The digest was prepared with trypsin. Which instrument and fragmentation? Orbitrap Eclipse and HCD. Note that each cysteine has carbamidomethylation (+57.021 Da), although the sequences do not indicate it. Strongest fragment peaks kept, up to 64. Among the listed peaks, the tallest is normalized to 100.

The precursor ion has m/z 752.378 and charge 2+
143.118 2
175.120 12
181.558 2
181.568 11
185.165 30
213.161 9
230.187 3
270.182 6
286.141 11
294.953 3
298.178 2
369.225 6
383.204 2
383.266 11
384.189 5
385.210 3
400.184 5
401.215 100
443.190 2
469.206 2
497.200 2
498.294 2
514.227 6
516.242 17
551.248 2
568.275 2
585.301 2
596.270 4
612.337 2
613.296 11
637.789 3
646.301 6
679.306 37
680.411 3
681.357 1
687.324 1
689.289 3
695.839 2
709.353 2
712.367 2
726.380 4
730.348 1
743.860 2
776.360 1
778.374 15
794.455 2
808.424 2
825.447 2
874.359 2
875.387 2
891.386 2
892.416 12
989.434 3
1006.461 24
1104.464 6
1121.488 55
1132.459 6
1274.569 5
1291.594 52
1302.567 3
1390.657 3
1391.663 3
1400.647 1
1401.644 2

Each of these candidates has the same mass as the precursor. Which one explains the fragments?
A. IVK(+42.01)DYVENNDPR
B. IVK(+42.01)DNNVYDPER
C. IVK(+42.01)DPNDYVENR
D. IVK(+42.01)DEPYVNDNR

B

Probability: 0.99
Ions assigned: 401.22 is y3+, 1121.49 is y9+, 1291.59 is y10+, 679.31 is y5+, 185.17 is a2+, 1006.46 is y8+, 516.24 is y4+, 778.37 is y6+, 892.42 is y7+, 175.12 is y1+, 383.27 is b3+, 286.14 is int(K(+42.01)D), 213.16 is b2+, 270.18 is int(VK(+42.01)), 646.30 is y10++, 514.23 is int(K(+42.01)DNN), 1104.46 is y9-NH3+, 384.19 is y3-NH3+, 1274.57 is y10-NH3+, 400.18 is int(K(+42.01)DN), 726.38 is b6+, 1391.66 is y11+ M+1, 637.79 is y10-NH3++, 385.21 is int(VK(+42.01)D), 989.43 is y8-NH3+, 1390.66 is y11+, 825.45 is b7+, 709.35 is b6-NH3+, 143.12 is Imm-K(ac), 875.39 is y7-NH3+, 808.42 is b7-NH3+, 612.34 is b5+, 498.29 is b4+, 743.86 is p-NH3++, 443.19 is int(DNNV), 695.84 is y11++, 383.20 is y3-H2O+, 687.32 is y11-NH3++